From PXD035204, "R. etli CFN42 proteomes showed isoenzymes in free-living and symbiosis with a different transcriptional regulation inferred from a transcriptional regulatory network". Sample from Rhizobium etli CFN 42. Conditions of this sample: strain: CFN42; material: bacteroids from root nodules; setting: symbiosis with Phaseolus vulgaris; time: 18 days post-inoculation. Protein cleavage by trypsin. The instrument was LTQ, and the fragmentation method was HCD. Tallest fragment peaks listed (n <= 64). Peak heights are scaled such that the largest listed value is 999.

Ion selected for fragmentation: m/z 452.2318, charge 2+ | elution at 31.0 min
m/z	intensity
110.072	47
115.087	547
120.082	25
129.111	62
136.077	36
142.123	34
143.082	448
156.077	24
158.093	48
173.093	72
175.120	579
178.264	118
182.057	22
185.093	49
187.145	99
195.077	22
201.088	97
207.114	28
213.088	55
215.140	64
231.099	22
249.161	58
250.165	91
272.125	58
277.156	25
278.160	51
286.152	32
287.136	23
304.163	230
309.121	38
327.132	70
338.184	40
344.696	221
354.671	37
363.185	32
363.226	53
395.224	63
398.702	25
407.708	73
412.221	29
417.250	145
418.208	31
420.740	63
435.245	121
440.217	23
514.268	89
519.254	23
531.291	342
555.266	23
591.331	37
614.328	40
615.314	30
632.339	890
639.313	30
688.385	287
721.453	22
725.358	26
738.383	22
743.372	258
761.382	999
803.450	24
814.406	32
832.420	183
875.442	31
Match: AAETNLER [confident, 99%]
Modifications: none
Elemental formula: C36H62N12O15
Calculated mass: 902.4458 Da
Precursor mass error: +3.6 ppm
Backbone bonds with an ion: 7 of 7
From protein: Chromosome partition protein Smc (smc, Q2KBH5)
Organism: Rhizobium etli
Measured neutral mass: 902.449 Da
Ions assigned:
* 175.120 = y1 +R
* 304.163 = y2 +E
* 417.250 = y3 +L
* 531.291 = y4 +N
* 632.339 = y5 +T
* 761.382 = y6 +E
* 832.420 = y7 +A
* 143.082 = b2 +AA
* 272.125 = b3 +E
* 158.093 = y1-NH3
* 286.152 = y2-H2O
* 287.136 = y2-NH3
* 514.268 = y4-NH3
* 614.328 = y5-H2O
* 615.314 = y5-NH3
* 743.372 = y6-H2O
* 814.406 = y7-H2O
* 407.708 = y7-H2O++
* 115.087 = a2
* 173.093 = internal-AE-CO
* 201.088 = internal-AE
* 213.088 = internal-ET-H2O
* 231.099 = internal-ET